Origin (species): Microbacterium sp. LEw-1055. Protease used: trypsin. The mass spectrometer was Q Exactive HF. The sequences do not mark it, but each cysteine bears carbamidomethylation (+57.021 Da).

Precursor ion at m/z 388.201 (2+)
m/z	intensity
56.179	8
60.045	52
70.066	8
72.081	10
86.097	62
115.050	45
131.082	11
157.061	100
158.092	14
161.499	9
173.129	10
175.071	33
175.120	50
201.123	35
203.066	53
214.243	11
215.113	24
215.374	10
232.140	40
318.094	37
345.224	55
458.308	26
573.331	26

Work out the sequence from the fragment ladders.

The precursor is at m/z 388.201, its charge is 2+, and its neutral mass is 774.387 Da.

Stepping through the y ions from the C-terminus, beginning from water plus a proton (19.018):
y1 175.120: +156.102 = R
y2 232.140: +57.020 = G
y3 345.224: +113.084 = L/I
y4 458.308: +113.084 = L/I
y5 573.331: +115.023 = D
Subtracting the last y ion from MH+: 202.06 = a gap that may be A + M, or D + S (this step gives no order)

b series | from N-terminus | start H+ (1.007):
b2 203.066: +202.059 = a gap that may be A + M, or D + S (this step gives no order)
b3 318.094: +115.028 = D

These singly charged ions give only part of the sequence: [gap 202.059]DLLGR. I and L are not distinguished.

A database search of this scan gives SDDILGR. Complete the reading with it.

The gap of 202.059 is SD, calculated 202.059.
Calculated mass 774.387 Da; observed 774.387 Da.

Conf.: very high
Marked peaks: 86.097 -> L/I immonium, 345.224 -> y3, 203.066 -> b2, 60.045 -> a1, 175.120 -> y1, 232.140 -> y2, 318.094 -> b3, 175.071 -> a2, 458.308 -> y4, 573.331 -> y5, 215.113 -> y2-NH3, 158.092 -> y1-NH3